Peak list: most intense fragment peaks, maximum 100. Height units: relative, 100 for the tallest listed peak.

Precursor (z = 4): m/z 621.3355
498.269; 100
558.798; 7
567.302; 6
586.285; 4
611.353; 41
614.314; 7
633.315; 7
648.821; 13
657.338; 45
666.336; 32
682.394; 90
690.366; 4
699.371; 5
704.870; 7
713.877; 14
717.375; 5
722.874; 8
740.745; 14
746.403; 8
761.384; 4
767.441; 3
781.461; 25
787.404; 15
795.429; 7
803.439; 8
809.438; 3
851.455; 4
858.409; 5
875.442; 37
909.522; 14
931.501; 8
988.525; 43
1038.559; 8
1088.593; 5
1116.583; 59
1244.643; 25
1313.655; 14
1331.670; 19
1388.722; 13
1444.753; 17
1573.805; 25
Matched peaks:
y4: 498.27
y5 +L: 611.35
y6 +A: 682.39
y7 +V: 781.46
y8 +Q: 909.52
y9 +E: 1038.56
b5: 633.32
b6 +L: 746.40
b7 +E: 875.44
b8 +L: 988.53
b9 +Q: 1116.58
b9(2+): 558.80
b10 +Q: 1244.64
b11 +S: 1331.67
b11(2+): 666.34
b12 +L: 1444.75
b12(2+): 722.87
b13 +E: 1573.81
b13(2+): 787.40
y14-H2O(2+): 795.43
b7-NH3: 858.41
b10-NH3(2+): 614.31
b11-H2O: 1313.66
b11-H2O(2+): 657.34
b12-H2O(2+): 713.88
a9: 1088.59
Interpretation: NAQYRLELQQSLEQVALPEPR
Probability correct: 0.99
Competing matches: nothing close
PTMs: none
Molecular formula: C108H176N32O35
Calculated mass: 2481.2976 Da
Bonds covered: 13 of 20
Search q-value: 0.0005
Observed mass: 2481.313 Da

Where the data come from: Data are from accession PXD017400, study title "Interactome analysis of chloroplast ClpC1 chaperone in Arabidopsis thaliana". The sample comes from Arabidopsis thaliana. Sample details: material: rosette leaf, StrepTactin affinity eluate. For digestion, trypsin was used. Instrument: Q Exactive.